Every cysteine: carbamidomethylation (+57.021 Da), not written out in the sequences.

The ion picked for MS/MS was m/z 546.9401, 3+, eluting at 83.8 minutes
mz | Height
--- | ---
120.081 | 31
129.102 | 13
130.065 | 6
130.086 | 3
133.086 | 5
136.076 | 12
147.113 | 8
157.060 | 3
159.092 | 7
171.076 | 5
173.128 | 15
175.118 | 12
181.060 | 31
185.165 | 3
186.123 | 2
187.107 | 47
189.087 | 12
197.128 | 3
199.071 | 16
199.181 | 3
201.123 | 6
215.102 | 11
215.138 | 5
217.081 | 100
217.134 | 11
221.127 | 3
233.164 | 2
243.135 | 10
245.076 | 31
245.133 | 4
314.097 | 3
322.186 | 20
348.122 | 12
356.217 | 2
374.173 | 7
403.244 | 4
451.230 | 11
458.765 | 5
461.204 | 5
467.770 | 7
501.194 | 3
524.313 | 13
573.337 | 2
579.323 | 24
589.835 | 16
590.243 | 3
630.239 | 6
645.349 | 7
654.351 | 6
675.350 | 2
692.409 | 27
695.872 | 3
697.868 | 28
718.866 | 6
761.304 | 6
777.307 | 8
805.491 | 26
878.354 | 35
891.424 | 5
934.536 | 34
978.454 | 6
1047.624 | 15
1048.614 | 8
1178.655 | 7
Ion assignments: 175.118 -> y_1+, 322.186 -> y_2+, 451.230 -> y_3+, 579.323 -> y_4+, 692.409 -> y_5+, 805.491 -> y_6+, 403.244 -> y_6++, 934.536 -> y_7+, 467.770 -> y_7++, 1047.624 -> y_8+, 524.313 -> y_8++, 1178.655 -> y_9+, 589.835 -> y_9++, 654.351 -> y_10++, 697.868 -> y_11++, 245.076 -> b_2+, 458.765 -> y_7-H2O++, 645.349 -> y_10-H2O++, 314.097 -> b_3-H2O+, 217.081 -> a_2+, 215.138 -> internal-LE-CO, 217.134 -> internal-ML-CO, 243.135 -> internal-LE, 245.133 -> internal-ML, 348.122 -> internal-SEM, 356.217 -> internal-LEI, 374.173 -> internal-EML, 461.204 -> internal-SEML, 120.081 -> imm(F)
Likeliest peptide: DESEMLEIIKEFR
Conf.: 99%
PTMs: none | Calculated mass: 1637.7971 Da | Backbone bonds with an ion: 11 of 12 | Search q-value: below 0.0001 | Precursor neutral mass: 1637.798 Da | Order not shown by the fragments: D1-E2

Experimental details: The sample comes from Nasonia vitripennis. Proteins were proteolysed with trypsin. The mass spectrometer used for acquisition was Q Exactive HF.